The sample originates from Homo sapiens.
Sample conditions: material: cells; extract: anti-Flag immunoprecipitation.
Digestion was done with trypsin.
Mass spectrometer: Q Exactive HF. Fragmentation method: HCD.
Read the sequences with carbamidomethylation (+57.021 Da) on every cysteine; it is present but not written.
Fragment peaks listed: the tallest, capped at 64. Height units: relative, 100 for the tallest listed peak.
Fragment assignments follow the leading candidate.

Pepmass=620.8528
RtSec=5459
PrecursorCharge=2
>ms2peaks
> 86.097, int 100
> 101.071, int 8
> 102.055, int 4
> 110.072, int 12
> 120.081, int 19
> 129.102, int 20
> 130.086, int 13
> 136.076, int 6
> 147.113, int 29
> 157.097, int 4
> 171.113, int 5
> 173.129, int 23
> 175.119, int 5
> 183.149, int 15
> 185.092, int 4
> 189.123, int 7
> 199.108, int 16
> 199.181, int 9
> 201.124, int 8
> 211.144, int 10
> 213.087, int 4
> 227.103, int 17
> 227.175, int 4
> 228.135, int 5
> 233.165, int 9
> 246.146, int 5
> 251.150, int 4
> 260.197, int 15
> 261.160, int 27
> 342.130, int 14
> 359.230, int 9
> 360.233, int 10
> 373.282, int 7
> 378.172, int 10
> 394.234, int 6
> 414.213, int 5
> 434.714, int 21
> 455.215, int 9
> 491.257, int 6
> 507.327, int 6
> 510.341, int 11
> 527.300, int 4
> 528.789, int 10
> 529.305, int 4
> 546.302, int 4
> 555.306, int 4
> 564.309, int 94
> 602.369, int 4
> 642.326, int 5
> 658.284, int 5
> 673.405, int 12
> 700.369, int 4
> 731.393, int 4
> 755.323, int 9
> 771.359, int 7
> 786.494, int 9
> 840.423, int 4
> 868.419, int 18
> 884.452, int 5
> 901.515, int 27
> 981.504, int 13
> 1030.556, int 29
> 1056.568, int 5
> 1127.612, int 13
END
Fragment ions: y1 = 147.113, y2 = 260.197, y3 = 373.282, y4 = 510.341, y5 = 673.405, y6 = 786.494, y7 = 901.515, y8 = 1030.556, y9 = 1127.612, y9++ = 564.309, b2 = 211.144, b4 = 455.215, b7 = 868.419, b7++ = 434.714, b8 = 981.504, b8++ = 491.257, y1-H2O = 129.102, y1-NH3 = 130.086, y9-H2O++ = 555.306, a2 = 183.149, a7 = 840.423, int(PE-CO) = 199.108, int(LI-CO) = 199.181, int(PE) = 227.103, int(LI) = 227.175, int(HL) = 251.150, int(PED) = 342.130, int(LYH) = 414.213, int(LYHL) = 527.300, imm L/I = 86.097, imm E = 102.055, imm H = 110.072, imm Y = 136.076
Peptide call: LPEDLYHLIK, probability 0.99
Mods: none; Elemental formula: C59H93N13O16; Explained intensity: 70%; Order not fixed by the main ion series: none